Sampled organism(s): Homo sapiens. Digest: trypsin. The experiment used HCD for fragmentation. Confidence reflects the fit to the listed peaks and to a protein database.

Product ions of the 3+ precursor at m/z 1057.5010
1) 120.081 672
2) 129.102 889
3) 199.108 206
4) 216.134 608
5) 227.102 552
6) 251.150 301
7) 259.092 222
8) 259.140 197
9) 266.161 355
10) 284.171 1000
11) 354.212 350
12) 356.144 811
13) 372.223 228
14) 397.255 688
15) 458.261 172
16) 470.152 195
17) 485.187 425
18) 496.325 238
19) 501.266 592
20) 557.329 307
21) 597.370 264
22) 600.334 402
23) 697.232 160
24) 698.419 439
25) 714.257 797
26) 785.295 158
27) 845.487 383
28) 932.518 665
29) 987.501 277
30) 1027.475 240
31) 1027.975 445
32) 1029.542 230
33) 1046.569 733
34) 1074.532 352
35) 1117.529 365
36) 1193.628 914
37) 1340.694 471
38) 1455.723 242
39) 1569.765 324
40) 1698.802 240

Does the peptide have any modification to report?
Yes, carbamylation on the N-terminus.

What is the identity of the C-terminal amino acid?
K = lysine.

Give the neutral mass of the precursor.
M = (m/z − 1.00728) × 3 = 3169.481 Da.

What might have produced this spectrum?
(+43.01)-SKIEVSTEEAPEEENDFFNSFTTVLHK, probability 99%

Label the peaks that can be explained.
120.081 immonium F | 129.102 y(1)-H2O | 199.108 int. PE-CO | 227.102 int. PE | 251.150 int. LH | 259.092 int. EE | 259.140 b(2) | 266.161 y(2)-H2O | 284.171 y(2) | 354.212 b(3)-H2O | 356.144 int. PEE | 372.223 b(3) | 397.255 y(3) | 485.187 int. PEEE | 496.325 y(4) | 501.266 b(4) | 597.370 y(5) | 600.334 b(5) | 698.419 y(6) | 714.257 int. PEEEND | 845.487 y(7) | 932.518 y(8) | 1027.475 y(17)^2+ | 1027.975 y(17)^2+ isotope | 1029.542 y(9)-NH3 | 1046.569 y(9) | 1117.529 b(10) | 1193.628 y(10) | 1340.694 y(11) | 1455.723 y(12) | 1569.765 y(13) | 1698.802 y(14)

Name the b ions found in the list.
b2, b3, b4, b5 and b10.